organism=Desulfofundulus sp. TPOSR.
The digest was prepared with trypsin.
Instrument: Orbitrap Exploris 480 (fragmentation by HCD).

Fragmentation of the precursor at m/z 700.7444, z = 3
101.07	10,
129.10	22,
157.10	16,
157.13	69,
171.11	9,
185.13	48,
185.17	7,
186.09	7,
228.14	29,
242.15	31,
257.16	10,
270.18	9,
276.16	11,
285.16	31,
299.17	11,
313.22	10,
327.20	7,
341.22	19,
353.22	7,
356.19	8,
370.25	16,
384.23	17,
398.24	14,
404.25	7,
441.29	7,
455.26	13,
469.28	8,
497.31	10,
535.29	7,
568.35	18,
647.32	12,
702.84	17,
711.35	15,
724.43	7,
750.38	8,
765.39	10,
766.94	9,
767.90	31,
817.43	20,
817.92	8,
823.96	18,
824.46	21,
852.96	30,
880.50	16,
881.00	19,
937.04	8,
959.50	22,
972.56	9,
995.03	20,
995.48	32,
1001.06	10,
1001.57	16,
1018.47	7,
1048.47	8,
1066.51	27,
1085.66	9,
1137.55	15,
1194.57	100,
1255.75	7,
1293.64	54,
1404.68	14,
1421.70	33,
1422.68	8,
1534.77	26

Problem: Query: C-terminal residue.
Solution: K, that is, lysine.

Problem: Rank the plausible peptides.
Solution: VGALLDEFGLIVKNIEIEK
Match confidence: 90%

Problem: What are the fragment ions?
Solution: a2 = 129.10; b2 = 157.10; b3 = 228.14; y2 = 276.16; a4 = 313.22; b4 = 341.22; y14 2+ = 823.96; y14 2+ iso1 = 824.46; y15 2+ = 880.50; y15 2+ iso1 = 881.00; y16 2+ = 937.04; y18 2+ = 1001.06; y9 = 1085.66; y11 = 1255.75
Likely interfering peptide: LAGGVAVIQVGAATETEMKEK (3+, m/z 701.38): b2 = 185.13; b3 = 242.15; b4 = 299.17; b5 = 398.24; y3 = 404.25; y4 = 535.29; b7 = 568.35; y9 = 1066.51; y10 = 1137.55; y11 = 1194.57; y12 = 1293.64; y13 = 1421.70